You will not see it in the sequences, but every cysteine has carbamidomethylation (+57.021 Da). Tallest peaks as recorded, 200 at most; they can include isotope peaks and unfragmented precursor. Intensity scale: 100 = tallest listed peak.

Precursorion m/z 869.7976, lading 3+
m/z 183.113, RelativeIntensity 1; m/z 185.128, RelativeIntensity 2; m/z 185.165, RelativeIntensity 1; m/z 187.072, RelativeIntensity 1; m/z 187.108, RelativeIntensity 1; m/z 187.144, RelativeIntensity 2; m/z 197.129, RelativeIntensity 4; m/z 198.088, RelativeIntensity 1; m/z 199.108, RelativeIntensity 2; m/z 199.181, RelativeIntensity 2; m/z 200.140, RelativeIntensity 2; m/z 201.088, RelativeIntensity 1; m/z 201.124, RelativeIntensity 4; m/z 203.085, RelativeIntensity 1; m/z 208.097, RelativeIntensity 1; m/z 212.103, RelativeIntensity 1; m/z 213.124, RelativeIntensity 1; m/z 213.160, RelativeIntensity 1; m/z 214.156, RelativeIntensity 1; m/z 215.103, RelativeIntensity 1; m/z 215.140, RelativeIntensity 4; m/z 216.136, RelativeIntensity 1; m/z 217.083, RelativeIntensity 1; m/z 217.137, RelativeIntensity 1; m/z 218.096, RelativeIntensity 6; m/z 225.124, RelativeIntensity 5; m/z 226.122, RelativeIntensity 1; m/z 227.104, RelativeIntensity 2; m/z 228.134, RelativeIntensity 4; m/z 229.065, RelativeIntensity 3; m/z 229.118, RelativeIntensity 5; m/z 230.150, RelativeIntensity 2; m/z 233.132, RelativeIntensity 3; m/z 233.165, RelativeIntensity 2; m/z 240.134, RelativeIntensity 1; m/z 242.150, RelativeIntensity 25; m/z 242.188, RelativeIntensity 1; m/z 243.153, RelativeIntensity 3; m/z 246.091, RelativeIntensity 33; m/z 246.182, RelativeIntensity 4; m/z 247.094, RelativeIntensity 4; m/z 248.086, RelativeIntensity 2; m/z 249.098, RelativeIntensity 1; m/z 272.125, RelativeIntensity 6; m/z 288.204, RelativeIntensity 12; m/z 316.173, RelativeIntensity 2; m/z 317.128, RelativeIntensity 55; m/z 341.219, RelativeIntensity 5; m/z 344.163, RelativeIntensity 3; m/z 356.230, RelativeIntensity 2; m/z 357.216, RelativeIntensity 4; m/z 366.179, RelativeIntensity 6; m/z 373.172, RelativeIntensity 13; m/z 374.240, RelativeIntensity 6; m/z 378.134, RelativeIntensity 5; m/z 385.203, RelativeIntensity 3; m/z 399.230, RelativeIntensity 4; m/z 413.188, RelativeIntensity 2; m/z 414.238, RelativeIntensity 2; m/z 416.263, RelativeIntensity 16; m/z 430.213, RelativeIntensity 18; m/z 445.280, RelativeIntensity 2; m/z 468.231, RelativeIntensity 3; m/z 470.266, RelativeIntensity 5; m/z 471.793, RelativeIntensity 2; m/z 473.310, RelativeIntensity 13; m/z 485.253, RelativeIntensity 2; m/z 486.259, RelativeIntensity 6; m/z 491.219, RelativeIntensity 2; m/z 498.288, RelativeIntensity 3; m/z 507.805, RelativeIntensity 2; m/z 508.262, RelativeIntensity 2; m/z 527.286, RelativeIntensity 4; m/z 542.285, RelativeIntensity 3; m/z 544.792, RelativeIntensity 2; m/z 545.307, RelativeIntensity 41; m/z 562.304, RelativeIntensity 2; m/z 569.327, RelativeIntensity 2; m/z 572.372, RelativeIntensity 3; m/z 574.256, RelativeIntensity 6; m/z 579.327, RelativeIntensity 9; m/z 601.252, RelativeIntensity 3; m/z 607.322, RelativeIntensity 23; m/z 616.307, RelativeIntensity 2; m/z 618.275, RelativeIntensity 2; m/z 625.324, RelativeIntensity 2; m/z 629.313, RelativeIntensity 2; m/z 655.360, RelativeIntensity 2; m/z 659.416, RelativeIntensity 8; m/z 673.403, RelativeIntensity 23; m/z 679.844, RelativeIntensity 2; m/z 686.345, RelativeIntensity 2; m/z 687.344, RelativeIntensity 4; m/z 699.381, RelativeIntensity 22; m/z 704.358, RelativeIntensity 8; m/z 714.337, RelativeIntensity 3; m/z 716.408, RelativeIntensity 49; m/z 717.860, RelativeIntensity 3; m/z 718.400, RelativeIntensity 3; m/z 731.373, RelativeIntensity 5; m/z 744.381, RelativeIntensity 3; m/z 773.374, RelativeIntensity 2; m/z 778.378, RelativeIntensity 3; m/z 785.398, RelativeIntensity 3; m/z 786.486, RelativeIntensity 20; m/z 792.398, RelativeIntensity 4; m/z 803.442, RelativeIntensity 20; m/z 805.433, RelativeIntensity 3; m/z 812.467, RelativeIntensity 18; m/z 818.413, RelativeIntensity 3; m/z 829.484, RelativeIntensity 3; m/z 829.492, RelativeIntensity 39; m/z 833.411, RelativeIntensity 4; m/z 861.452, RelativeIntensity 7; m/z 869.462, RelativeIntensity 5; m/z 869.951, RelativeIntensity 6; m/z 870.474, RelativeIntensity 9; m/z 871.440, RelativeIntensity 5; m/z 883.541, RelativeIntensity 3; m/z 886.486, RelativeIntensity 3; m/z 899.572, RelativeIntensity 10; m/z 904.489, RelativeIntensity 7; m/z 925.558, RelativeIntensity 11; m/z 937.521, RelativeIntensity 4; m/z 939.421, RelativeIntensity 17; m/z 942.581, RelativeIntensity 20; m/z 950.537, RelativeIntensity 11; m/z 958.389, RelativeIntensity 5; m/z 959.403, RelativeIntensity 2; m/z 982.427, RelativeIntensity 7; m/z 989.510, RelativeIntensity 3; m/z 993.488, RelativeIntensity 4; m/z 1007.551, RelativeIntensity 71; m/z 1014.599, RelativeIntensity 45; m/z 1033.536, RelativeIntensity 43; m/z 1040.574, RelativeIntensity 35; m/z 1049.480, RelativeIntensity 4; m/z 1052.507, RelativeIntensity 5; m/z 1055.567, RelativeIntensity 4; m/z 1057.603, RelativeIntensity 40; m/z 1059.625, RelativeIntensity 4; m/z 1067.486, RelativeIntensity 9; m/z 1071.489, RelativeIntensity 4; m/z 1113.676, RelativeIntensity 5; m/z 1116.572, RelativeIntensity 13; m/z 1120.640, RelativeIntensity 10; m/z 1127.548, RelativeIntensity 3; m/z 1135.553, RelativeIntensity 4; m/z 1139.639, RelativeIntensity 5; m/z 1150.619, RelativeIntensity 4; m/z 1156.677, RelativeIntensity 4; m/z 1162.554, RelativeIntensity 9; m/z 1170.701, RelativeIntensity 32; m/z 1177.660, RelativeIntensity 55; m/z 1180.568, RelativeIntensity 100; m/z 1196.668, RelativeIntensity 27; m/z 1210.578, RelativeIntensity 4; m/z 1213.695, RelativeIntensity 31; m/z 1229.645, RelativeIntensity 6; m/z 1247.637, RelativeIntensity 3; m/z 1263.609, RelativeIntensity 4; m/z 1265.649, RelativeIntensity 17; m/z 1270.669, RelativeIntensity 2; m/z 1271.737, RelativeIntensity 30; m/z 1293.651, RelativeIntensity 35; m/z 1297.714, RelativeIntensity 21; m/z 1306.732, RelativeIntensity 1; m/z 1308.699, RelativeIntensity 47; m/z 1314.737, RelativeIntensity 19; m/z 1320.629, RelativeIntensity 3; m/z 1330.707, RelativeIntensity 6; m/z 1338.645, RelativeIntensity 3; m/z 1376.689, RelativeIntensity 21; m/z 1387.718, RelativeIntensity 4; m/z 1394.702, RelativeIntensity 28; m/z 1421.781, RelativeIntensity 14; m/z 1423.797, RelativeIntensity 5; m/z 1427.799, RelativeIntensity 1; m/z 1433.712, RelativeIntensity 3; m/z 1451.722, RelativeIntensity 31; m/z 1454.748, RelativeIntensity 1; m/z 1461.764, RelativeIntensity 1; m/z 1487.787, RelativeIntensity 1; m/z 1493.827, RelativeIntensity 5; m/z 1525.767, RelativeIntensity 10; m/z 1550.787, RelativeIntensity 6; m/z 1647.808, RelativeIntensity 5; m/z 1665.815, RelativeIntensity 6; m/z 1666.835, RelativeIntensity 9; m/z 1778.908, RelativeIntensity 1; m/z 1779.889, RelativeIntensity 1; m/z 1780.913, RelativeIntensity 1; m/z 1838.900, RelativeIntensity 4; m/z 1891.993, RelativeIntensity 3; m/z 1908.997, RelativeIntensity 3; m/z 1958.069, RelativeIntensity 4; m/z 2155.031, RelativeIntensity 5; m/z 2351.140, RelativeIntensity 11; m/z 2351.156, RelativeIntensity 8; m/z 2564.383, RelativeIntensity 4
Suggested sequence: IQVEHPVTEM(+15.99)ITGVDLIK(+43.01)EQLR
Confidence in the match: 90%
Other candidates: nothing close
Formula: C113H191N31O37S; Theoretical neutral mass: 2606.3738 Da; Explained intensity: 50%
Fragment matches:
183.11: internal VT-H2O
187.11: internal VD-CO
187.14: internal IT-CO
197.13: internal PV
200.14: internal QV-CO
201.12: internal VT
214.16: a2
215.10: internal VD
215.14: internal IT
225.12: b2-NH3
228.13: internal QV
229.12: internal VE
242.15: b2
243.15: b2 iso1
272.13: internal GVD
288.20: y2
341.22: b3
366.18: internal VEH
373.17: internal TGVD
378.13: internal TEM(+15.99)
414.24: internal IK(+43.01)E
416.26: y3
470.27: b4
471.79: y7 2+
491.22: internal TEM(+15.99)I
508.26: b9-H2O 2+
545.31: y4
574.26: internal PVTEM(+15.99)
579.33: a5
607.32: b5
687.34: b6-NH3
699.38: y5-NH3
716.41: y5
803.44: b7
812.47: y6-NH3
829.49: y6
833.41: b15 2+
886.49: b8-H2O
904.49: b8
925.56: y7-NH3
942.58: y7
1033.54: b9
1040.57: y8-NH3
1057.60: y8
1116.57: b10-CH4SO
1139.64: y9-NH3
1156.68: y9
1162.55: b10-H2O
1180.57: b10
1196.67: y10-NH3
1213.70: y10
1293.65: b11
1297.71: y11-NH3
1314.74: y11
1330.71: b12-CH4SO
1376.69: b12-H2O
1387.72: b13-CH4SO
1394.70: b12
1433.71: b13-H2O
1451.72: b13
1550.79: b14
1647.81: b15-H2O
1665.82: b15
1778.91: b16
1891.99: b17

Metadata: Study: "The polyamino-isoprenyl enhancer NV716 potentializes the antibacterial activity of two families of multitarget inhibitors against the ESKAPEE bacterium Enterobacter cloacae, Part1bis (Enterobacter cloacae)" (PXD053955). The specimen is from Enterobacter cloacae. Experimental condition: strain: ATCC 23355; material: cell lysate; extract: streptavidin enrichment of click-labelled proteins. Digestion: trypsin. Measurements were performed with Q Exactive Plus as the instrument. Processing: isotope clusters collapsed and converted to charge 1; other peaks left as measured.